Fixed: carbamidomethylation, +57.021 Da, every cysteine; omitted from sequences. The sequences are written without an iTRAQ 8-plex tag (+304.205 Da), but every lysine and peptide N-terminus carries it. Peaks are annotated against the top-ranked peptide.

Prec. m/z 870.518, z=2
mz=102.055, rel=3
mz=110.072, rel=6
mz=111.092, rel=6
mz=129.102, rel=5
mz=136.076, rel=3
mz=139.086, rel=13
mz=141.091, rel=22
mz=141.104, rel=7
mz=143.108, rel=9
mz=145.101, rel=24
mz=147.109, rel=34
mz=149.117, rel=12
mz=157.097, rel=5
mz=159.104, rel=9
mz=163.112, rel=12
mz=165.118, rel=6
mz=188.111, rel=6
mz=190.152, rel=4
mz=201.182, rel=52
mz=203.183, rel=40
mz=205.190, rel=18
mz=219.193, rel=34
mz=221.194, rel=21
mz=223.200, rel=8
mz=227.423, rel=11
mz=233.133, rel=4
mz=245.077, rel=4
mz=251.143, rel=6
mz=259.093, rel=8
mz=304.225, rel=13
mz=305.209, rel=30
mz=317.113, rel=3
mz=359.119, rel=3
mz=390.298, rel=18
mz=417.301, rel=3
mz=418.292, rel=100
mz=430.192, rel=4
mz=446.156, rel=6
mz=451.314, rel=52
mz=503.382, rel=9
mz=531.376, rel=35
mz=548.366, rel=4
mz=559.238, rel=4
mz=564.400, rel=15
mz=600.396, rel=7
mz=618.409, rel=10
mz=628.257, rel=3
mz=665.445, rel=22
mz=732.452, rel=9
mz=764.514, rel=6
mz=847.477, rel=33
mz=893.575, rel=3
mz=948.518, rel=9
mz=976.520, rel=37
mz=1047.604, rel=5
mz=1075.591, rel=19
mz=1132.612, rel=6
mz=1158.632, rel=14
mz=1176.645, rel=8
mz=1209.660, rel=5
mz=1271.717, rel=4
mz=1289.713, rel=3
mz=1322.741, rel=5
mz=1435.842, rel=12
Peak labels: 451.31 (y1 +K); 564.40 (y2 +I); 665.45 (y3 +T); 764.51 (y4 +V); 1209.66 (y8); 1322.74 (y9 +L); 418.29 (b1 +L); 531.38 (b2 +L); 618.41 (b3 +S); 732.45 (b4 +N); 847.48 (b5 +D); 976.52 (b6 +E); 1075.59 (b7 +V); 1176.65 (b8 +T); 1289.71 (b9 +I); 600.40 (b3-H2O); 1158.63 (b8-H2O); 1271.72 (b9-H2O); 390.30 (a1); 503.38 (a2); 245.08 (int. DE); 359.12 (int. NDE); 430.19 (int. LSND); 102.06 (imm(E)); 305.21 (intact tag)
Plausible peptides:
* LLSNDEVTIK 0.99
PTMs: only the fixed ones
Elemental formula: C63[13C]14H134N18[15N]2O24
Explained intensity: 50%
Bonds covered: 9 of 9
Order taken from the database: none

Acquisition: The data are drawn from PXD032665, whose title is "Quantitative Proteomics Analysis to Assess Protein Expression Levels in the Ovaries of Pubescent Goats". The sample material stems from Capra hircus. Sample details: strain: Anhui white goat; material: ovary; itraq mix: prepubertal and pubertal ovaries. Digestion protease: trypsin. Instrument used: Q Exactive HF.